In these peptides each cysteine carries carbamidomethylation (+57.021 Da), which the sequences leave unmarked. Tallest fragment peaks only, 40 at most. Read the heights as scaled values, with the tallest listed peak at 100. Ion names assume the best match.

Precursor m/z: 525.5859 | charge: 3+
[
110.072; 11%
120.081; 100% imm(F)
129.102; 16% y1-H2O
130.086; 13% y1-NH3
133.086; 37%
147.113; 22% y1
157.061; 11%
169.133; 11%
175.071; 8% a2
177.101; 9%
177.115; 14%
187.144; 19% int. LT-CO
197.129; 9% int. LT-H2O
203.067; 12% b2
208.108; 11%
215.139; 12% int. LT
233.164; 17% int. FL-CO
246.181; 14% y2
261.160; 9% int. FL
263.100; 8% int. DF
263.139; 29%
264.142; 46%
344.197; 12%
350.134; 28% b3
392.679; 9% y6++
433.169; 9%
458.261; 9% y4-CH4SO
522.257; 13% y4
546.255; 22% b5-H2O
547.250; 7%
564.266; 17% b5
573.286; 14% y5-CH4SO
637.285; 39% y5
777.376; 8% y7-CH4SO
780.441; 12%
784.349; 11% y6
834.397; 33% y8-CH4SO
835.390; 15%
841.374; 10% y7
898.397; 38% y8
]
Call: SDFLTIGGFDM(ox)EVK (high)
Chemical formula: C70H107N15O24S; Monoisotopic mass: 1573.7334 Da; Explained intensity: 68%; Bonds covered: 10 of 13; Source protein: Chondroitin sulfate N-acetylgalactosaminyltransferase 2 (CSGALNACT2, Q8N6G5); Residues: 440-453; Organism: Homo sapiens

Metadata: Organism of origin: Homo sapiens. Digestion enzyme: trypsin. Method used for fragmentation: HCD.